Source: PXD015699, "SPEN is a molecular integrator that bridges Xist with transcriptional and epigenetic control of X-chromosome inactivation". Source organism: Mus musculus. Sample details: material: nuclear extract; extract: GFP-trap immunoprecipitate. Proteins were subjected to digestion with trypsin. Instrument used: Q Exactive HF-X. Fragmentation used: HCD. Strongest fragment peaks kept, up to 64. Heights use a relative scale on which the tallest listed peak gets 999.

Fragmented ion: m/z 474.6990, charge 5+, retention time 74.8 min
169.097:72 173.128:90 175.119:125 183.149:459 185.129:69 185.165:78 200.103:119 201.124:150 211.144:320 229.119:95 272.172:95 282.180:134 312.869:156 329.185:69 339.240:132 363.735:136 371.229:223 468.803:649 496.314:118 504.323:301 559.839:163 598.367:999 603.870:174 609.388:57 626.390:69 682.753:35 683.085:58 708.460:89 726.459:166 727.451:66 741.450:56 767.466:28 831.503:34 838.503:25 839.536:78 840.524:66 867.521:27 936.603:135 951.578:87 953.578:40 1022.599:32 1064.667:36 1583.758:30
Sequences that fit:
1. LPLATIVKDLVAQAPLKPKTPR: very strong
Chemical formula: C110H193N29O28 | Theoretical neutral mass: 2368.4570 Da | Source protein: Metastasis-associated protein MTA2 (Mta2, Q9R190) | Location: 515-536 | Measured neutral mass: 2368.459 Da
Fragment matches: 169.10 = internal AP, 175.12 = y1+, 183.15 = a2+, 185.13 = internal LA, 200.10 = internal AQ, 201.12 = internal DL-CO, 211.14 = b2+, 229.12 = internal DL, 272.17 = y2+, 282.18 = internal PLA, 312.87 = y8+++, 339.24 = internal PLK, 363.74 = y6++, 468.80 = y8++, 496.31 = b5+, 504.32 = y9++, 559.84 = y10-NH3++, 598.37 = y5+, 603.87 = y11++, 609.39 = b6+, 682.75 = y19+++, 683.09 = y19+++ 13C, 708.46 = b7+, 726.46 = y6+, 767.47 = y14++, 831.50 = y15++, 839.54 = y7+, 936.60 = y8+, 951.58 = b9+, 1064.67 = b10+